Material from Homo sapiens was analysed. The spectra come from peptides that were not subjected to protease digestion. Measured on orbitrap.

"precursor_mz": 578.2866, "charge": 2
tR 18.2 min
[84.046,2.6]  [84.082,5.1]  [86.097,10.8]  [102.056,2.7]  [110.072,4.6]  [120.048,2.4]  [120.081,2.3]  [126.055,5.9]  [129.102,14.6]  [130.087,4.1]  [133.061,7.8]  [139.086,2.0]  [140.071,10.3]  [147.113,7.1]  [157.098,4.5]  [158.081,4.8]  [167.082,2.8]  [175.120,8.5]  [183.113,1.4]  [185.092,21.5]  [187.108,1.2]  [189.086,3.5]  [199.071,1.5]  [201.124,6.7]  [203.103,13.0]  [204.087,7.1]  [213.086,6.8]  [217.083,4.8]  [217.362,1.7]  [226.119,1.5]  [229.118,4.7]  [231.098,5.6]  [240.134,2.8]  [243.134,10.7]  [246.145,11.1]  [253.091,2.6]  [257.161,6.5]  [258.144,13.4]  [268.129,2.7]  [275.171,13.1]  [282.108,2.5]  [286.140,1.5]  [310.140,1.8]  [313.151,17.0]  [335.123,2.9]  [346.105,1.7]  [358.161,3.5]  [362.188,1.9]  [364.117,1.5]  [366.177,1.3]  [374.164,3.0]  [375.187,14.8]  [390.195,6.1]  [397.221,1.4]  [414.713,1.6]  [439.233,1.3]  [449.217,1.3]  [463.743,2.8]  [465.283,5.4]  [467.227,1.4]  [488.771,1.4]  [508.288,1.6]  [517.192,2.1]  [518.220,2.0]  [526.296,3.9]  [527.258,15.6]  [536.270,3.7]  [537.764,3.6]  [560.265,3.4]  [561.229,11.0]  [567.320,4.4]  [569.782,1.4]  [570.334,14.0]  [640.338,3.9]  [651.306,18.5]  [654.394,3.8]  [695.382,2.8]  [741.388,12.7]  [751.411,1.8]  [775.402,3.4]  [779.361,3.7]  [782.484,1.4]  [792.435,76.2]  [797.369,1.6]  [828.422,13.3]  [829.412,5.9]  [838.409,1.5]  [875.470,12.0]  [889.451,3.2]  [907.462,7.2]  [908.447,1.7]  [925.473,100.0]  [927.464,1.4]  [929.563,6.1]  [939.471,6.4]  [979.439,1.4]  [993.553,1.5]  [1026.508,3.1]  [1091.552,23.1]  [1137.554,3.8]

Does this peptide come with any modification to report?
None to report.

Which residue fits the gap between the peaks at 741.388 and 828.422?
They sit 87.034 apart, and that matches serine (S) (residue mass 87.032).

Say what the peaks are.
147.113 y1 | 275.171 y2 | 390.195 y3 | 527.258 y4 | 640.338 y5 | 741.388 y6 | 828.422 y7 | 414.713 y7²⁺ | 925.473 y8 | 1026.508 y9 | 231.098 b2 | 129.102 y1-H2O | 130.087 y1-NH3 | 257.161 y2-H2O | 258.144 y2-NH3 | 362.188 y6-H2O²⁺ | 907.462 y8-H2O | 908.447 y8-NH3 | 213.086 b2-H2O | 310.140 b3-H2O | 102.056 a1 | 203.103 a2 | 268.129 internal-TPS-H2O | 286.140 internal-TPS | 366.177 internal-LHD | 467.227 internal-TLHD | 651.306 internal-PSTLHD | 84.046 immonium E-H2O | 84.082 immonium K-NH3 | 86.097 immonium L/I | 110.072 immonium H

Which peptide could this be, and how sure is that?
ETPSTLHDQK [0.99]